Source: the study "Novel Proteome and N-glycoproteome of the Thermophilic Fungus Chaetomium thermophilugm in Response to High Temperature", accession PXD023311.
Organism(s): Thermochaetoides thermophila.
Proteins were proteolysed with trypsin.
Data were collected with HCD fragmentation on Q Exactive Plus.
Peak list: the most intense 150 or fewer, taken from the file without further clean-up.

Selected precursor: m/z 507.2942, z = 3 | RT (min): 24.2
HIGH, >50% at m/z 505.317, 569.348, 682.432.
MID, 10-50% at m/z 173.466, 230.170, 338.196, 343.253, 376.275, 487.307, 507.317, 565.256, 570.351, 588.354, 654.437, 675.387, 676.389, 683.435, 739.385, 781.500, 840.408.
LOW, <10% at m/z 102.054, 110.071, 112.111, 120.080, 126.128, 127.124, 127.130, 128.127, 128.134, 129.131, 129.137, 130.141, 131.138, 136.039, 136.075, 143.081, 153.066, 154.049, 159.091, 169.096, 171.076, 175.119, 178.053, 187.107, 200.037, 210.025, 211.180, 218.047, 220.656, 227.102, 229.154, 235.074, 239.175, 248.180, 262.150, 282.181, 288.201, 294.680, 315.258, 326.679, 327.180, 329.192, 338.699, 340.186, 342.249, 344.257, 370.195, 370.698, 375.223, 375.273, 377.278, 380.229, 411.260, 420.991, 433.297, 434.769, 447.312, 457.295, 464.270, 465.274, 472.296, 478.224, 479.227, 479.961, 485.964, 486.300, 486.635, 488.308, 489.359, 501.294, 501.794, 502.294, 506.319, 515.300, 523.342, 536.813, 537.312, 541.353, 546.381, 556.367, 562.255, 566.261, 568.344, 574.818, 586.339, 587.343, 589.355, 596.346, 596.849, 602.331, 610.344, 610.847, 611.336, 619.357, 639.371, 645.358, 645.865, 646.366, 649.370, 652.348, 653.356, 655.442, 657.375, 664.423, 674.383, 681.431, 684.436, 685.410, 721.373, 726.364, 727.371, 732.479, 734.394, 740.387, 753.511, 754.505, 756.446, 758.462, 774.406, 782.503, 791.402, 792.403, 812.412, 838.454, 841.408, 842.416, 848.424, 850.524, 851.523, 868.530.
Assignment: (+229.16)-IPELVSM(+15.99)EK(+229.16)
How sure: fairly high, 90%
Mods: a TMT 6/10/11-plex tag on the N-terminus, oxidation on M7 and a TMT 6/10/11-plex tag on K9; Explained intensity: 69%; Bonds covered: 7 of 8; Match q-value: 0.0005; From protein: 37S ribosomal protein S35, mitochondrial (CTHT_0011390, G0S0V6); Species: Chaetomium thermophilum; Measured neutral mass: 1518.861 Da; Stretches of unproven order: P2-E3
Fragment assignments: 376.275 = y1+; 505.317 = y2+; 652.348 = y3+; 326.679 = y3++; 739.385 = y4+; 370.195 = y4++; 838.454 = y5+; 343.253 = b1+; 569.348 = b3+; 682.432 = b4+; 781.500 = b5+; 868.530 = b6+; 487.307 = y2-H2O+; 588.354 = y3-CH4SO+; 294.680 = y3-CH4SO++; 675.387 = y4-CH4SO+; 721.373 = y4-H2O+; 338.196 = y4-CH4SO++; 664.423 = b4-H2O+; 850.524 = b6-H2O+; 315.258 = a1+; 541.353 = a3+; 654.437 = a4+; 485.964 = precursor-CH4SO+++; 501.294 = precursor-H2O+++; 169.096 = int VS-H2O; 187.107 = int VS; 227.102 = int PE; 235.074 = int SM(+15.99); 340.186 = int PEL; 102.054 = immonium E; 230.170 = tag ion; 126.128 = reporter; 127.124 = reporter; 127.130 = reporter; 128.127 = reporter; 128.134 = reporter; 129.131 = reporter; 129.137 = reporter; 130.141 = reporter; 131.138 = reporter; 327.180 = y3++ 13C; 338.699 = y4-CH4SO++ 13C; 344.257 = b1+ 13C; 370.698 = y4++ 13C; 377.278 = y1+ 13C; 486.300 = precursor-CH4SO+++ 13C; 486.635 = precursor-CH4SO+++ 13C2; 488.308 = y2-H2O+ 13C; 506.319 = y2+ 13C; 570.351 = b3+ 13C; 589.355 = y3-CH4SO+ 13C; 653.356 = y3+ 13C; 655.442 = a4+ 13C; 676.389 = y4-CH4SO+ 13C; 683.435 = b4+ 13C; 684.436 = b4+ 13C2; 740.387 = y4+ 13C; 782.503 = b5+ 13C; 851.523 = b6-H2O+ 13C